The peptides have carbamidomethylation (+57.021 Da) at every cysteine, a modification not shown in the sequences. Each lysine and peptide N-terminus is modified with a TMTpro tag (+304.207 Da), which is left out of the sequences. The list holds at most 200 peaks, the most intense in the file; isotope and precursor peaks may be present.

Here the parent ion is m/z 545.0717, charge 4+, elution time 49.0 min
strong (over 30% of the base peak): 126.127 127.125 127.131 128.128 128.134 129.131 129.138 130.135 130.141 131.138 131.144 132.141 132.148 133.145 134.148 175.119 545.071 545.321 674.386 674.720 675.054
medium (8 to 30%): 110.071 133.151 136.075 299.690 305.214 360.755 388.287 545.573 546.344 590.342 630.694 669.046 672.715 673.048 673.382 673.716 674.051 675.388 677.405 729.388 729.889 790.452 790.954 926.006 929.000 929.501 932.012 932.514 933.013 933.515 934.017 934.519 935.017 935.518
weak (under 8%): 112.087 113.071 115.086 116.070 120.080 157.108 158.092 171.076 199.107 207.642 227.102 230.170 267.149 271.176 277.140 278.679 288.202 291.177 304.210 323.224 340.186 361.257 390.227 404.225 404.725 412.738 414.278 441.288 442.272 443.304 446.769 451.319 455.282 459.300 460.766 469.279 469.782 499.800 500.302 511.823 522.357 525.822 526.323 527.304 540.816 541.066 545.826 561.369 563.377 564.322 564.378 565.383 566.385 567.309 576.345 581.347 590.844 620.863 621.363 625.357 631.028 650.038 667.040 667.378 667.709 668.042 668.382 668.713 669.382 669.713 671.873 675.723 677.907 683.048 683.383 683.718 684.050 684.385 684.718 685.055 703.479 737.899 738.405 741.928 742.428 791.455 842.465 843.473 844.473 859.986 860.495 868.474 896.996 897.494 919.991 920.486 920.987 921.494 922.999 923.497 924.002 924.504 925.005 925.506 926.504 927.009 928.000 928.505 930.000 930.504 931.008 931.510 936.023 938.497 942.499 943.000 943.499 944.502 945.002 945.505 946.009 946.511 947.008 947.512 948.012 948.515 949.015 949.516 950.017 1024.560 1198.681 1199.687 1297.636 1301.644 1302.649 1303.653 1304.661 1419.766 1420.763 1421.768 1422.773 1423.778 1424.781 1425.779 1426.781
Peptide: HRPELIEYDKLR - 0.99
Theoretical neutral mass: 2176.2614 Da
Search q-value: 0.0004
From protein: Alpha-actinin-4 (ACTN4, O43707)
Precursor neutral mass: 2176.258 Da
Peak identities:
H immonium: 110.071
R-NH3 immonium: 112.087
tag reporter: 126.127
tag reporter: 127.125
tag reporter: 127.131
tag reporter: 128.128
tag reporter: 128.134
tag reporter: 129.131
tag reporter: 129.138
tag reporter: 130.135
tag reporter: 130.141
tag reporter: 131.138
tag reporter: 131.144
tag reporter: 132.141
tag reporter: 132.148
tag reporter: 133.145
tag reporter: 133.151
tag reporter: 134.148
Y immonium: 136.075
y1-H2O: 157.108
y1-NH3: 158.092
y1: 175.119
y2-NH3: 271.176
y2: 288.202
b2-NH3²⁺: 291.177
b2²⁺: 299.690
cleaved tag: 305.214
int(PEL): 340.186
y3²⁺: 360.755
y3²⁺ isotope: 361.257
b4-NH3²⁺: 404.225
b4-NH3²⁺ isotope: 404.725
b4²⁺: 412.738
a1: 414.278
b1: 442.272
b5-NH3²⁺: 460.766
b5²⁺: 469.279
b5²⁺ isotope: 469.782
y5²⁺: 499.800
y5²⁺ isotope: 500.302
b6²⁺: 525.822
b6²⁺ isotope: 526.323
y10³⁺: 527.304
prec-NH3⁴⁺: 540.816
prec-NH3⁴⁺ isotope: 541.066
prec⁴⁺: 545.071
prec⁴⁺ isotope: 545.321
prec⁴⁺ 2nd isotope: 545.573
prec⁴⁺ 3rd isotope: 545.826
y6²⁺: 564.322
b2-NH3: 581.347
b7²⁺: 590.342
b7²⁺ isotope: 590.844
y7²⁺: 620.863
y7²⁺ isotope: 621.363
b10³⁺: 630.694
b10³⁺ isotope: 631.028
b11³⁺: 668.382
b11³⁺ isotope: 668.713
b11³⁺ 2nd isotope: 669.046
b11³⁺ 3rd isotope: 669.382
b8²⁺: 671.873
y8²⁺: 677.405
y8²⁺ isotope: 677.907
y3-NH3: 703.479
b9²⁺: 729.388
b9²⁺ isotope: 729.889
y9²⁺: 741.928
y9²⁺ isotope: 742.428
y10²⁺: 790.452
y10²⁺ isotope: 790.954
y10²⁺ 2nd isotope: 791.455
y11-NH3²⁺: 859.986
y11-NH3²⁺ isotope: 860.495

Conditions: The sample was sourced from Homo sapiens. Digestion: trypsin. The spectra come from Orbitrap Exploris 480, and fragmentation was by HCD.